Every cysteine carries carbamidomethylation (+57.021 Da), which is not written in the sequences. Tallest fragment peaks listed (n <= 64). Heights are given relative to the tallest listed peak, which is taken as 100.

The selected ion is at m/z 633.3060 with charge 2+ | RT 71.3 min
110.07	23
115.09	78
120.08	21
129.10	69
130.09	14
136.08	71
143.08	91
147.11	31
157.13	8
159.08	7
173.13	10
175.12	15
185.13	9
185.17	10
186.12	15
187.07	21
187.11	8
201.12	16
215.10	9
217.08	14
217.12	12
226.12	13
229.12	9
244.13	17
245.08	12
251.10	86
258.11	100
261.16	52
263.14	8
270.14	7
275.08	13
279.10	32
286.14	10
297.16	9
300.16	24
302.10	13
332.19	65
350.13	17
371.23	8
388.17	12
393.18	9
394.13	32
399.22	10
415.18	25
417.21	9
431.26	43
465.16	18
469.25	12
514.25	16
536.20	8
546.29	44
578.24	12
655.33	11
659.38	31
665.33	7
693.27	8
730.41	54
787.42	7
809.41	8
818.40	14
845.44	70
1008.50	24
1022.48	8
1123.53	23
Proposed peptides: {"AADYDALDVANK": "confident, 99%"}
Mods: none
Calculated monoisotopic mass: 1264.5935 Da
Precursor mass error: +3.1 ppm
Share of listed intensity explained: 79%
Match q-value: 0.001
Protein: Large ribosomal subunit protein uL23 N-terminal domain-containing protein (DPMN_178957, A0A9D4EG16)
Observed mass: 1264.597 Da
Cleavage: one end was not made by the enzyme
Residues the ladder does not order: none
Annotated peaks: a2 at 115.09, y1-H2O at 129.10, y1-NH3 at 130.09, Imm-Y at 136.08, b2 at 143.08, y1 at 147.11, int AL-CO at 157.13, int AD-CO at 159.08, int AL at 185.13, int AD at 187.07, int DV-CO at 187.11, int LD-CO at 201.12, int DV at 215.10, int LD at 229.12, y2-NH3 at 244.13, int DY-CO at 251.10, b3 at 258.11, y2 at 261.16, int DY at 279.10, int DVA at 286.14, int DAL at 300.16, y3 at 332.19, int ADY at 350.13, int DYD at 394.13, int ALDV at 399.22, int DALD at 415.18, y4 at 431.26, int ADYD at 465.16, b5 at 536.20, y5 at 546.29, y6 at 659.38, y7 at 730.41, y8 at 845.44, y9 at 1008.50, y10 at 1123.53

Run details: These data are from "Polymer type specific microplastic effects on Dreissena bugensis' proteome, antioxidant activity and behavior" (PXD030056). Material from Dreissena rostriformis bugensis was analysed. Recorded for this sample: material: digestive gland. Proteins were cut into peptides with trypsin. Acquisition was done on Q Exactive HF-X.